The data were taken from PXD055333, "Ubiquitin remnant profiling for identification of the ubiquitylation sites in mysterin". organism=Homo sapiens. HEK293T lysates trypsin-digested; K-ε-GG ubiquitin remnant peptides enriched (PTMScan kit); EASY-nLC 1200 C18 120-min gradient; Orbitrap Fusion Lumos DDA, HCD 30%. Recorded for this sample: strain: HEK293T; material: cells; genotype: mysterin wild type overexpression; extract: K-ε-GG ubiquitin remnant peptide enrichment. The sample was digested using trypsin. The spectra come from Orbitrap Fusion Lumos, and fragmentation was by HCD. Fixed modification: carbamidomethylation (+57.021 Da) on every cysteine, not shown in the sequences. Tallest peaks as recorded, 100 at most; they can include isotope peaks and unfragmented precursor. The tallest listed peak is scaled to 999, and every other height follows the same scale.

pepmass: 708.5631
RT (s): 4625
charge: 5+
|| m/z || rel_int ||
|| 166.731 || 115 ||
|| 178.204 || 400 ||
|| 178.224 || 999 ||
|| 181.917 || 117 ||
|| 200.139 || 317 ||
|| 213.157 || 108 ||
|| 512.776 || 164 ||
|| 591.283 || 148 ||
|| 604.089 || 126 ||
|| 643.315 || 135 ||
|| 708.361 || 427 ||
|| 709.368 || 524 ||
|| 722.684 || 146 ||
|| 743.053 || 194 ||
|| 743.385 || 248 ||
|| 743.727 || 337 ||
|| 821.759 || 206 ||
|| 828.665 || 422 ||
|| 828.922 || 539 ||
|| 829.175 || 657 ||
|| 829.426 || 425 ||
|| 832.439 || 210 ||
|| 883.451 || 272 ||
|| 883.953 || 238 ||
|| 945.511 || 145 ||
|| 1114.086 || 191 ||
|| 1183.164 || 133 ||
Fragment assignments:
591.283: y5
832.439: y7
945.511: y8
883.451: y14^2
1114.086: y18^2
743.053: y18^3
200.139: a2
743.385: y18^3 isotope
743.727: y18^3 2nd isotope
883.953: y14^2 isotope
Possible identities:
* NLDAVHDITVAYPHNIPQSEK[GG]HLLQGDFPR - 60%
Observed mass: 3537.779 Da